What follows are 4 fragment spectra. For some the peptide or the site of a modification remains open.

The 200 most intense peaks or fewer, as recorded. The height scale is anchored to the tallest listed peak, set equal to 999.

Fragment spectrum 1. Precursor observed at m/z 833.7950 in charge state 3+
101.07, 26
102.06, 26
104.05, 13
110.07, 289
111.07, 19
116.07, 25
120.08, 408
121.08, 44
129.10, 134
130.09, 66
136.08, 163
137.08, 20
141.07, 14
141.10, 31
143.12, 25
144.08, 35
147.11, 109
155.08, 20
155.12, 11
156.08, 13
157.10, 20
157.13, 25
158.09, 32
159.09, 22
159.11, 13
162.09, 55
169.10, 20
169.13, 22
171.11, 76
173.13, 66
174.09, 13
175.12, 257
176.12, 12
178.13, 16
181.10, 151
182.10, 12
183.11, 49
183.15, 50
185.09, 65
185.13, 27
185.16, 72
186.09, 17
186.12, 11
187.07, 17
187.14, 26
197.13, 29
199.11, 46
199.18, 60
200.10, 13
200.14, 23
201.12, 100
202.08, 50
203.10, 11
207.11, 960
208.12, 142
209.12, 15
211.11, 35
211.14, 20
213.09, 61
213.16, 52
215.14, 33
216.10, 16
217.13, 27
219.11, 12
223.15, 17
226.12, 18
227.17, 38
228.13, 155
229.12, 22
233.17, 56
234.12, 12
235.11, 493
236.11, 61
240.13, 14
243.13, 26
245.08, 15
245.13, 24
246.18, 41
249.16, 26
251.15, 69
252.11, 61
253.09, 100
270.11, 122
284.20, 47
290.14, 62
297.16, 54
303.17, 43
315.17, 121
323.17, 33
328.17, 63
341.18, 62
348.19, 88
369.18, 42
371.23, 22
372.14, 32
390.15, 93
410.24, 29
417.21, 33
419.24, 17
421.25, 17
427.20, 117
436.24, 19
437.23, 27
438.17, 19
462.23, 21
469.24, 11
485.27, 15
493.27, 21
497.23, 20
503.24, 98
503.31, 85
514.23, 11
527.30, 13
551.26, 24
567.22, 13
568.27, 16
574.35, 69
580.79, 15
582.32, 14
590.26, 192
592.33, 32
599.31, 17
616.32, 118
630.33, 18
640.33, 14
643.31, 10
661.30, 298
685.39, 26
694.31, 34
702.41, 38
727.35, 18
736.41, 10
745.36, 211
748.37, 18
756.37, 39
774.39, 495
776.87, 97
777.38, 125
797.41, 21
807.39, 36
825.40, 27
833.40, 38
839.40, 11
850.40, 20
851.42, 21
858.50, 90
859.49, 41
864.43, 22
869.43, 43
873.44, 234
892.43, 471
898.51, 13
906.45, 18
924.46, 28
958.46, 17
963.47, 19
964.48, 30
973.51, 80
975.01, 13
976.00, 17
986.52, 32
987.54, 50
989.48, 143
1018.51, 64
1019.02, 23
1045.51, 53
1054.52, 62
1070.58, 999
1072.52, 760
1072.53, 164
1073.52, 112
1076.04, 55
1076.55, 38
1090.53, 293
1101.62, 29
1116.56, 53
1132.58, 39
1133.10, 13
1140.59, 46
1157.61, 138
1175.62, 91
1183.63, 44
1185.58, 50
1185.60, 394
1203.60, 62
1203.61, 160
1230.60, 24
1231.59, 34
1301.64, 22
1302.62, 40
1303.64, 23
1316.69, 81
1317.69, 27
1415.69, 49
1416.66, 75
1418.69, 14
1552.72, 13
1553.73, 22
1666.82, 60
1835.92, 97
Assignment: DHHLIEFPTILLPDGVQAGSIVK, confident, 99%
Share of listed intensity explained: 49%; Backbone bonds with an ion: 17 of 22
Peaks accounted for:
| m/z | ion |
|---|---|
| 147.11 | y1 |
| 246.18 | y2 |
| 503.31 | y5 |
| 574.35 | y6 |
| 702.41 | y7 |
| 858.50 | y9 |
| 1070.58 | y11 |
| 592.33 | y12^2 |
| 253.09 | b2 |
| 390.15 | b3 |
| 503.24 | b4 |
| 616.32 | b5 |
| 745.36 | b6 |
| 892.43 | b7 |
| 989.48 | b8 |
| 1090.53 | b9 |
| 1203.61 | b10 |
| 1316.69 | b11 |
| 129.10 | y1-H2O |
| 130.09 | y1-NH3 |
| 215.14 | y4-NH3^2 |
| 685.39 | y7-NH3 |
| 372.14 | b3-H2O |
| 727.35 | b6-H2O |
| 1072.52 | b9-H2O |
| 1185.60 | b10-H2O |
| 1019.02 | b19-NH3^2 |
| 864.43 | a7 |
| 1175.62 | a10 |
| 157.10 | int(GV) |
| 171.11 | int(PT-CO) |
| 173.13 | int(SI-CO) |
| 181.10 | int(PT-H2O) |
| 183.11 | int(SI-H2O) |
| 183.15 | int(LP-CO) |
| 185.09 | int(PD-CO) |
| 185.16 | int(IV-CO) |
| 199.11 | int(PT) |
| 199.18 | int(LI-CO) |
| 200.10 | int(QA) |
| 200.14 | int(VQ-CO) |
| 201.12 | int(SI) |
| 211.14 | int(LP) |
| 213.09 | int(PD) |
| 213.16 | int(IV) |
| 216.10 | int(AGS) |
| 217.13 | int(FP-CO) |
| 223.15 | int(HL-CO) |
| 227.17 | int(LI) |
| 228.13 | int(VQ) |
| 243.13 | int(IE) |
| 245.13 | int(FP) |
| 251.15 | int(HL) |
| 270.11 | int(PDG) |
| 369.18 | int(PDGV) |
| 497.23 | int(PDGVQ) |
| 568.27 | int(PDGVQA) |
| 101.07 | Imm-Q |
| 102.06 | Imm-E |
| 110.07 | Imm-H |
| 120.08 | Imm-F |
| 111.07 | Imm-H iso1 |
| 121.08 | Imm-F iso1 |
| 182.10 | int(PT-H2O) iso1 |
| 1073.52 | b9-H2O iso1 |
| 1317.69 | b11 iso1 |

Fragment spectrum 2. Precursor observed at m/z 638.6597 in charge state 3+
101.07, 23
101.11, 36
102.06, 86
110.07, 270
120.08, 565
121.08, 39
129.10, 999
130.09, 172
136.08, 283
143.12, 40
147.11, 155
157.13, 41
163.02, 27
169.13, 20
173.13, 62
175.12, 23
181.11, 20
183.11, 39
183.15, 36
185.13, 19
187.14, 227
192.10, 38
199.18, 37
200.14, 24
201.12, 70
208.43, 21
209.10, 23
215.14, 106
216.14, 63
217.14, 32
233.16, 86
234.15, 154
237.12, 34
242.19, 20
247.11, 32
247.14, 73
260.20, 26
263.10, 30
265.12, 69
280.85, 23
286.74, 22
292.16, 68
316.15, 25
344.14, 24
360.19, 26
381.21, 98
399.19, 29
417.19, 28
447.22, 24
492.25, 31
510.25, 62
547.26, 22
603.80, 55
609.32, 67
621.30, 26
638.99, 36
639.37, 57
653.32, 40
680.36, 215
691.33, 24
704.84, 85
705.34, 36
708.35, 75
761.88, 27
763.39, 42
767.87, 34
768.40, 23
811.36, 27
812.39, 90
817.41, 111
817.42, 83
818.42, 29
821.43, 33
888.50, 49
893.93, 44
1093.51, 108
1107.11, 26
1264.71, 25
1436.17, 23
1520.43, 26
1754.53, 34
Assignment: none found

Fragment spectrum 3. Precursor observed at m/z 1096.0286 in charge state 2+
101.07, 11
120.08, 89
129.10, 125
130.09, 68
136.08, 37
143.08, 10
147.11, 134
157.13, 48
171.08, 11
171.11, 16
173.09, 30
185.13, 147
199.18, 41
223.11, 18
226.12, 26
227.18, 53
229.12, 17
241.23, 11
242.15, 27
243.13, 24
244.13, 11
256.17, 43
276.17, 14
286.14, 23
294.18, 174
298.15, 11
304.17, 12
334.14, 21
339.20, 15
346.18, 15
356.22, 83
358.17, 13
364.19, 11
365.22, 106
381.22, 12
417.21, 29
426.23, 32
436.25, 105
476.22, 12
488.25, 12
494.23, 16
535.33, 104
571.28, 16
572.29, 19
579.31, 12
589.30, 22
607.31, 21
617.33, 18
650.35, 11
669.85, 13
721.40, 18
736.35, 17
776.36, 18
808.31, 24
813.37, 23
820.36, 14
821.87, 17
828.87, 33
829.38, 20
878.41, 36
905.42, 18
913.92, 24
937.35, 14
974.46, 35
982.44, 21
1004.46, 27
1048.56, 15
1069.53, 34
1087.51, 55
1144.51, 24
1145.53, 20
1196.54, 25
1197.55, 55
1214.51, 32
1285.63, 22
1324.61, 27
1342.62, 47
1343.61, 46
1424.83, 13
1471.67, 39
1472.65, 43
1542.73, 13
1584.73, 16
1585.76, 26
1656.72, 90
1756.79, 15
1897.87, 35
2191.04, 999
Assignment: no confident match

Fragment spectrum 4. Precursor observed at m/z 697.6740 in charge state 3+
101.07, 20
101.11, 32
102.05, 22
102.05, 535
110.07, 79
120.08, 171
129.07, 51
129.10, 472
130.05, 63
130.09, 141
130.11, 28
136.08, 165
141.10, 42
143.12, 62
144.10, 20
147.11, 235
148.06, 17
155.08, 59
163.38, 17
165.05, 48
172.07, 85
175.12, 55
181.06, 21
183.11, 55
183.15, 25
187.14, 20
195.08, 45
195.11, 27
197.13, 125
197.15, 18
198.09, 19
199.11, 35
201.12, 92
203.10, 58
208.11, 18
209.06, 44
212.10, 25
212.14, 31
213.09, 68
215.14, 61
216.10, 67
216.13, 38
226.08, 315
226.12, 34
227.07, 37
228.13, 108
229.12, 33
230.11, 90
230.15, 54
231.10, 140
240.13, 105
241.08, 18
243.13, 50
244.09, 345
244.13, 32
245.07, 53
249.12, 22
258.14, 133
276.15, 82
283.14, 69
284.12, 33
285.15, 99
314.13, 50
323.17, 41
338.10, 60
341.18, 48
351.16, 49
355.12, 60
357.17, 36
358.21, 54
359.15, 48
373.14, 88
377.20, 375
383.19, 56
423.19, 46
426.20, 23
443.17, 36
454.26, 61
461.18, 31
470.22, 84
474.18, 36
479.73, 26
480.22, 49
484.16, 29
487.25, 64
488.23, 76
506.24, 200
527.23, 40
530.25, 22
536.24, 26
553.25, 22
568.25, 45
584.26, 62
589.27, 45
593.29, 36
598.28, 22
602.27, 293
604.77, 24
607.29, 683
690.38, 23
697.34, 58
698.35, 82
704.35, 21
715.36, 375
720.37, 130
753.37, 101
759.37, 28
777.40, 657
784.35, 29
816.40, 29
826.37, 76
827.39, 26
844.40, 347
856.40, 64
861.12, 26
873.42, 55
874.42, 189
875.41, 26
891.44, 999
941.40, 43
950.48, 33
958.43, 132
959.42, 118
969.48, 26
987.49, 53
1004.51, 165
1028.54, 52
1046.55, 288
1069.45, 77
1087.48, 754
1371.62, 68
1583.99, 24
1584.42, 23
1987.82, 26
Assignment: unassigned

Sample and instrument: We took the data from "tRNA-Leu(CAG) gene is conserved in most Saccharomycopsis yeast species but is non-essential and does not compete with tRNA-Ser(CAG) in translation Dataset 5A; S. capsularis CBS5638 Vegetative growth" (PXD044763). Sample origin: Saccharomycopsis capsularis. The study asks whether the tRNA-Leu(CAG) gene retained in Saccharomycopsis yeasts takes part in translation of CUG codons, which are normally read as serine. This dataset holds proteomics of S. capsularis strain CBS5638 grown vegetatively, with peptide fractions and a whole cell lysate analysed to check whether CUG sites are translated as Ser or Leu. Peptides were produced with trypsin as the protease. Instrument used: Q Exactive. Fragment peaks have been charge-reduced to 1+ wherever their charge could be determined.